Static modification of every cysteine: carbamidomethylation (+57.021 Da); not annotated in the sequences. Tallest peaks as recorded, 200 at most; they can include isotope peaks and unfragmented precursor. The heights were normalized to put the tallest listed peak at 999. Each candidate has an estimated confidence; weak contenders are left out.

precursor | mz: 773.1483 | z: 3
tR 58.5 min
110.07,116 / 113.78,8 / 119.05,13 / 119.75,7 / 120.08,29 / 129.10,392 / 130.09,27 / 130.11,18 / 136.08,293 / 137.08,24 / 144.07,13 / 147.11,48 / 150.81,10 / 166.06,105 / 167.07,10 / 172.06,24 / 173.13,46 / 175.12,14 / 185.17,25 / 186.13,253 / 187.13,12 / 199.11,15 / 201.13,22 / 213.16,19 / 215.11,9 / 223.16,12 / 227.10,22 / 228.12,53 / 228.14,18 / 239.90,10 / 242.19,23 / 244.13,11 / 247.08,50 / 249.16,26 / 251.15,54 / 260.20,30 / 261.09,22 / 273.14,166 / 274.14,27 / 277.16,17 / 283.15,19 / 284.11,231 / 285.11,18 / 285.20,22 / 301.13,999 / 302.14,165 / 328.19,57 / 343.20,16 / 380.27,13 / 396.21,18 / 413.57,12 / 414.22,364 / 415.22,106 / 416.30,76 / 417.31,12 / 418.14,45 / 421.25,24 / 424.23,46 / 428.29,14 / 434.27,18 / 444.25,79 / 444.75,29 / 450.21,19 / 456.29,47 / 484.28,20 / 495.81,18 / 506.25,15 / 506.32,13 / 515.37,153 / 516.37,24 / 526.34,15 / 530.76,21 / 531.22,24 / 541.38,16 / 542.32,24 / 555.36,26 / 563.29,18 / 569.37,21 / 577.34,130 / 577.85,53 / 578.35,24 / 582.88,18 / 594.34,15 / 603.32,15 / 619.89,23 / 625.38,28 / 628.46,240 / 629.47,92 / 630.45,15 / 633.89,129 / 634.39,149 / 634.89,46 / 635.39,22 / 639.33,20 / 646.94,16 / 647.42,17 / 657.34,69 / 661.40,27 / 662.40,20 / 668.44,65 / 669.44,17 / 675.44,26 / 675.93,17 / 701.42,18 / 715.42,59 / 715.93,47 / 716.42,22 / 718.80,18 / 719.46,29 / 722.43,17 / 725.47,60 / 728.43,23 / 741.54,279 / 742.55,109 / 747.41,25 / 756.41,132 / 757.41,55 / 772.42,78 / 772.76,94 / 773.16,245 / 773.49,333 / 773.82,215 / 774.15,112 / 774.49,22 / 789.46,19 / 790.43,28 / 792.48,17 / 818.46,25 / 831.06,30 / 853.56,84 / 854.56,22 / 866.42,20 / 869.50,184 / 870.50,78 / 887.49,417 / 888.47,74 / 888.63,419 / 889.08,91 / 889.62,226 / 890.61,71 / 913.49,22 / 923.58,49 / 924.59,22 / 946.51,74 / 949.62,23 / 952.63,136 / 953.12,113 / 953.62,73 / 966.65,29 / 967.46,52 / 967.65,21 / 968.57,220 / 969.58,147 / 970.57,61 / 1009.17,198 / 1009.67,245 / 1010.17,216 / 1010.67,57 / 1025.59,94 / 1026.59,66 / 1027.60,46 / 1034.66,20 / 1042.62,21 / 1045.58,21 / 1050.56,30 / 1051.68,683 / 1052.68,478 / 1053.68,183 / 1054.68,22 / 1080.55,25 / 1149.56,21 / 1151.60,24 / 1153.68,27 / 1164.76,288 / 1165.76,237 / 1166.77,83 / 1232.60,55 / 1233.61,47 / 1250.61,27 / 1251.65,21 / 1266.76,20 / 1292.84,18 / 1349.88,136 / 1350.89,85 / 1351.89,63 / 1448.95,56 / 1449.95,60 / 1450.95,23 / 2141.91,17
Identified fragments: y1 +K at 147.11, y2 +I at 260.20, y3 +R at 416.30, y4 +V at 515.37, y5 +L at 628.46, y6 +L at 741.54, y8 +YF at 1051.68, y8^2 at 526.34, y9 +I at 1164.76, y9^2 at 582.88, y10 +K at 1292.84, y10^2 at 646.94, y11 +G at 1349.88, y11^2 at 675.44, y12 +V at 1448.95, y14^2 +VI at 831.06, y16^2 +KD at 952.63, y18^3 +HL at 718.80, b2 +YH at 301.13, b3 +L at 414.22, b4 +K at 542.32, b5 +D at 657.34, b6 +V at 756.41, b7 +I at 869.50, b8 +V at 968.57, b9 +G at 1025.59, b10 +K at 1153.68, b10^2 at 577.34, b11 +I at 1266.76, b11^2 at 633.89, b12^2 +Y at 715.42, y1-H2O at 129.10, y1-NH3 at 130.09, y2-H2O at 242.19, b3-H2O at 396.21, b5-H2O at 639.33, a2 at 273.14, int VI-CO at 185.17, int GK at 186.13, int VI at 213.16, int DV at 215.11, int HL-CO at 223.16, int KD at 244.13, int IY-CO at 249.16, int HL at 251.15, int IY at 277.16, int VGK at 285.20, int DVI at 328.19, int KDV at 343.20, int IYF at 424.23, int LKDV at 456.29, immonium H at 110.07, immonium F at 120.08, immonium Y at 136.08, y1-H2O iso1 at 130.11, immonium Y iso1 at 137.08, int GK iso1 at 187.13, a2 iso1 at 274.14, b2 iso1 at 302.14, b3 iso1 at 415.22, y4 iso1 at 516.37, b10^2 iso1 at 577.85, b10^2 iso2 at 578.35, y5 iso1 at 629.47, b11^2 iso1 at 634.39, b11^2 iso2 at 634.89, b11^2 iso3 at 635.39, y6 iso1 at 742.55, b6 iso1 at 757.41, b7 iso1 at 870.50, b8 iso1 at 969.58, b8 iso2 at 970.57, b9 iso1 at 1026.59, b9 iso2 at 1027.60, y8 iso1 at 1052.68, y8 iso2 at 1053.68, y8 iso3 at 1054.68, y9 iso1 at 1165.76, y9 iso2 at 1166.77, y11 iso1 at 1350.89, y11 iso2 at 1351.89, y12 iso1 at 1449.95, y12 iso2 at 1450.95
Assignment: YHLKDVIVGKIYFLLVRIK (prob. 0.99)
Modified residues: none | Calculated mass: 2316.4086 Da | Share of listed intensity explained: 61% | Measured neutral mass: 2316.423 Da | Stretches of unproven order: none

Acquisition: The sample comes from Homo sapiens. Enzyme used for proteolysis: trypsin. Dissociation method: HCD.